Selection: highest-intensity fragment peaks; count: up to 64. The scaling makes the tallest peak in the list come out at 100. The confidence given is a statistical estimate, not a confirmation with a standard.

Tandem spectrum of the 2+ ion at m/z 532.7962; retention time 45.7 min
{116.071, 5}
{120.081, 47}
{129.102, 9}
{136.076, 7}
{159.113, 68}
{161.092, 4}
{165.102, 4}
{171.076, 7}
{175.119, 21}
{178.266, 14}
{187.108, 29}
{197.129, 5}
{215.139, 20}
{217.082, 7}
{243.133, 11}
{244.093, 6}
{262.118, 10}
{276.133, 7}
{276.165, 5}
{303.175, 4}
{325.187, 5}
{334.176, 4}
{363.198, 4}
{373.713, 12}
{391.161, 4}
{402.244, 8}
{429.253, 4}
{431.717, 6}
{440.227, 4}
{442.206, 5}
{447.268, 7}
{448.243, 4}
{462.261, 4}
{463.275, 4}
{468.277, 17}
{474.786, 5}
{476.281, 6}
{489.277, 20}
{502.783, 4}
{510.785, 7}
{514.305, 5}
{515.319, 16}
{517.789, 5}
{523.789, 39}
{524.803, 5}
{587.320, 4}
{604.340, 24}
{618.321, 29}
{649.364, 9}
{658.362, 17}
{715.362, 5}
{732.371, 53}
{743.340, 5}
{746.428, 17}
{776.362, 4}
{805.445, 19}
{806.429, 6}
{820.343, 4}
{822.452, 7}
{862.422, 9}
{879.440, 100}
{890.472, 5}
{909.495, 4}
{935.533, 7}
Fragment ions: 175.12: y1 | 363.20: y3 | 462.26: y4 | 822.45: y7 | 935.53: y8 | 468.28: y8^2 | 243.13: b2 | 890.47: b8 | 658.36: y6-NH3 | 805.45: y7-NH3 | 215.14: a2 | 523.79: precursor-H2O^2 | 120.08: immonium F
Candidate: ELFGRVTSR, very likely
PTMs: none
Calculated monoisotopic mass: 1063.5774 Da
Bonds covered: 5 of 8
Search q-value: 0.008
Source protein: Tetratricopeptide repeat protein 27 (TTC27, Q6P3X3)
Location: 696-704
Taxon: Homo sapiens
Precursor neutral mass: 1063.578 Da
Residues whose order the peaks leave open: F3-R5, T7-S8

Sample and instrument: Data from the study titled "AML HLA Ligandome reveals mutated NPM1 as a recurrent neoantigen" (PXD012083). The sample material stems from Homo sapiens. Recorded for this sample: clinical group: acute myeloid leukemia; extract: HLA-bound peptides (immunoprecipitation). Proteolytic digestion was not part of the sample preparation. Acquired with HCD fragmentation.